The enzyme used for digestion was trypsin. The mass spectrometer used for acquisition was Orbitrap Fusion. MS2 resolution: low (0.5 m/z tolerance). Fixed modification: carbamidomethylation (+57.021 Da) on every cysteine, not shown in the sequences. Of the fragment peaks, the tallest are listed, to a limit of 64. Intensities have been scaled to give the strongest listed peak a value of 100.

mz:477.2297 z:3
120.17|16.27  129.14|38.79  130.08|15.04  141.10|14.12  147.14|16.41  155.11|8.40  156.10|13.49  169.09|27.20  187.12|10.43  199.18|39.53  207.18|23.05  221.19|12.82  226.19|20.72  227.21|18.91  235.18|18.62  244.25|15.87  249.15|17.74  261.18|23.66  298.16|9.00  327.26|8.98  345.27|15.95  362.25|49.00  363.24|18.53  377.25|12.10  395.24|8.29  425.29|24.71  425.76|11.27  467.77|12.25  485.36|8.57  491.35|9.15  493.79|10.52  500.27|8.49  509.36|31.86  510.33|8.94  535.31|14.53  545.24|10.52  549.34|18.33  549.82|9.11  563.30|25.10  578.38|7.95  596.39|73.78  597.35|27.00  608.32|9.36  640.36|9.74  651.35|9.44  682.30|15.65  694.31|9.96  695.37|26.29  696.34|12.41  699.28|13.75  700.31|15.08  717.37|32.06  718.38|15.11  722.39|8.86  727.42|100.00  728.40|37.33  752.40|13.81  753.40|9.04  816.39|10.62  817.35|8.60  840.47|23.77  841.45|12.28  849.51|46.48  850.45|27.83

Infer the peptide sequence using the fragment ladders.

The precursor at m/z 477.2297 with charge 3+ has a neutral mass of 1428.667 Da.

y ladder (C-terminus first), start = water + proton (19.018):
y1 147.14: +128.12 = K/Q
y2 261.18: +114.04 = N
y3 362.25: +101.07 = T
y4 509.36: +147.11 = F
y5 596.39: +87.03 = S
y6 695.37: +98.98 = V
y7 752.40: +57.03 = G
y8 849.51: +97.11 = P
Whole peptide (MH+) minus the last y ion: 580.16 = an open gap

Reading, N- to C-terminus: [580.16 Da]PGVSFTN(K/Q) (unresolved stretches are given as masses).

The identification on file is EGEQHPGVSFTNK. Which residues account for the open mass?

Gap 580.16 -> EGEQH (580.224)
Calculated mass 1428.663 Da; observed 1428.667 Da.

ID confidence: 0.99
Peak identities: 120.17 (imm(F)), 129.14 (y1-18), 147.14 (y1), 169.09 (b2-18), 187.12 (b2), 261.18 (y2), 298.16 (b3-18), 345.27 (y3-17), 362.25 (y3), 425.29 (y8^2+), 491.35 (y4-18), 493.79 (y9^2+), 509.36 (y4), 510.33 (y4 isotope), 563.30 (b5-18), 578.38 (y5-18), 596.39 (y5), 597.35 (y5 isotope), 695.37 (y6), 696.34 (y6 isotope), 717.37 (b7-18), 718.38 (b7-18 isotope), 752.40 (y7), 816.39 (b8-18), 849.51 (y8), 850.45 (y8 isotope)